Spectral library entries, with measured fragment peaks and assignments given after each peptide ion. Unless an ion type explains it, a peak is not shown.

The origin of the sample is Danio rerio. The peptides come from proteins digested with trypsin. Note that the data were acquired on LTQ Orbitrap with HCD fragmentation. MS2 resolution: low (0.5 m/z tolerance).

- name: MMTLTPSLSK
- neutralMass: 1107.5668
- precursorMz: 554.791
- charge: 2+
No. & Peak m/z & height (%) & annotation \\
1 & 147.05 & 16 & y1+ \\
2 & 234.14 & 31 & y2+ \\
3 & 235.07 & 71 & a2+ \\
4 & 263.03 & 21 & b2+ \\
5 & 346.12 & 15 & b3-H2O+ \\
6 & 364.09 & 23 & b3+ \\
7 & 434.26 & 15 & y4+ \\
8 & 531.28 & 100 & y5+ \\
9 & 532.28 & 29 & y5+ 13C \\
10 & 614.26 & 10 & y6-H2O+ \\
11 & 632.35 & 44 & y6+ \\
12 & 633.20 & 13 & y6+ 13C \\
13 & 745.54 & 21 & y7+ \\
14 & 746.57 & 8 & y7+ 13C \\
15 & 846.47 & 28 & y8+ \\
16 & 847.52 & 11 & y8+ 13C \\
17 & 959.45 & 7 & y9-H2O+ \\
18 & 977.52 & 11 & y9+ \\
Chance of being right: 0.99

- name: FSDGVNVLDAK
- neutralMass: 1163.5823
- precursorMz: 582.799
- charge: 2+
No. & Peak m/z & height (%) & annotation \\
1 & 129.01 & 68 & y1-H2O+ \\
2 & 147.01 & 80 & y1+ \\
3 & 206.99 & 100 & a2+ \\
4 & 218.04 & 70 & y2+ \\
5 & 234.95 & 34 & b2+ \\
6 & 333.07 & 62 & y3+ \\
7 & 446.24 & 78 & y4+ \\
8 & 545.30 & 26 & y5+ \\
9 & 659.48 & 62 & y6+ \\
10 & 758.46 & 22 & y7+ \\
11 & 815.48 & 40 & y8+ \\
12 & 930.51 & 51 & y9+ \\
13 & 1017.62 & 66 & y10+ \\
Chance of being right: 0.99